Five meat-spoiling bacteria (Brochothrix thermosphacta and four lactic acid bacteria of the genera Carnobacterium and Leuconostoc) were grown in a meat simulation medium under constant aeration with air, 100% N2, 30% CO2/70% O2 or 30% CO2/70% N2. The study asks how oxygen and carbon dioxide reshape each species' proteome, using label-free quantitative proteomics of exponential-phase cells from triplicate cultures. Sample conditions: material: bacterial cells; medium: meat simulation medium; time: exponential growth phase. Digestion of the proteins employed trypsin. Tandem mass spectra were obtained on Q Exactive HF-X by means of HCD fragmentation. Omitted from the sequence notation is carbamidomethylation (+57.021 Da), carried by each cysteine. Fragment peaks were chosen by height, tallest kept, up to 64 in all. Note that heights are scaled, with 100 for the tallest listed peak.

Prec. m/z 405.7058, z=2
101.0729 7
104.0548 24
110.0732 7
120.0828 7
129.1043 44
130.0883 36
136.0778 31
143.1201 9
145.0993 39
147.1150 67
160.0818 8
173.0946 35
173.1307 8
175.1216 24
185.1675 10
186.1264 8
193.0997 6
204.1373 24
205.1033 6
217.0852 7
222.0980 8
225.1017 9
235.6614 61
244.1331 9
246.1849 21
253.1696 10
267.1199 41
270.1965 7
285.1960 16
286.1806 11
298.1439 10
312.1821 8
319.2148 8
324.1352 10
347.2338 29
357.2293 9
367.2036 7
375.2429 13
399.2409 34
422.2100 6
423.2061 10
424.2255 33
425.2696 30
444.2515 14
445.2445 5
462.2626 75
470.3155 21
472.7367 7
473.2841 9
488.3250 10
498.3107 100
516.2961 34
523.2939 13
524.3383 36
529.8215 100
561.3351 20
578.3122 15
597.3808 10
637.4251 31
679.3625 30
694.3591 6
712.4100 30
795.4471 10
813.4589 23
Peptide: MTAGFQR
ID confidence: 90%
Runners-up: n/a
PTMs: none
Theoretical neutral mass: 809.3854 Da
Precursor error: +14.3 ppm
Matched intensity: 7%
Bond coverage: 3 of 6
Protein match: Replicative DNA helicase (dnaC, A0A1D2LGJ3)
Position in protein: 194-200
Organism: Brochothrix thermosphacta
Precursor neutral mass: 809.397 Da
Identified fragments: 104.0548 is Imm-M, 120.0828 is Imm-F, 175.1216 is y1, 205.1033 is a2, 578.3122 is y5, 679.3625 is y6